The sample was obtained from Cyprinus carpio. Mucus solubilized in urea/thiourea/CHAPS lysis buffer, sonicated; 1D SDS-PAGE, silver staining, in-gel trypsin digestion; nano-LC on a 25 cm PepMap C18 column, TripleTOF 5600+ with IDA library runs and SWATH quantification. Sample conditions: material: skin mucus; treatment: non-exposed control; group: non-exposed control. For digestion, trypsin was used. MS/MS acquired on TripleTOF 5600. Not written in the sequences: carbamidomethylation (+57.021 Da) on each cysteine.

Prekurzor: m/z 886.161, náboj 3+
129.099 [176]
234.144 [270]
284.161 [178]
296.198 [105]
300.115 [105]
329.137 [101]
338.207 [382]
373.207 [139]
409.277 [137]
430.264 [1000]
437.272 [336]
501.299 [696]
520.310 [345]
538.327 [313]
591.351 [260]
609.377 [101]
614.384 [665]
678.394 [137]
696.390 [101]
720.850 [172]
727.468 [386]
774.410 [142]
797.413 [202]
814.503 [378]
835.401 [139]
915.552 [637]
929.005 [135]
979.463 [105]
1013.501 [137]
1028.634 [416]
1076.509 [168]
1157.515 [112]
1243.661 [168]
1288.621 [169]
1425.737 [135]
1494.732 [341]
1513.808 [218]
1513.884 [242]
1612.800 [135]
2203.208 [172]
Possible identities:
1. QLLVTASSSQKPSDSVLTSLLAPVSK, probability 0.90
PTMs: none
Molecular formula: C116H202N30O40
Intensity explained: 61%
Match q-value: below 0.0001
Peak labels: {"234.144": "y2+", "430.264": "y4+", "501.299": "y5+", "614.384": "y6+", "727.468": "y7+", "814.503": "y8+", "915.552": "y9+", "1028.634": "y10+", "929.005": "y18++", "2203.208": "y22+", "338.207": "b3-NH3+", "437.272": "b4-NH3+", "538.327": "b5-NH3+", "696.390": "b7-NH3+", "1425.737": "b14-NH3+", "284.161": "PVS internal", "300.115": "PSD internal"}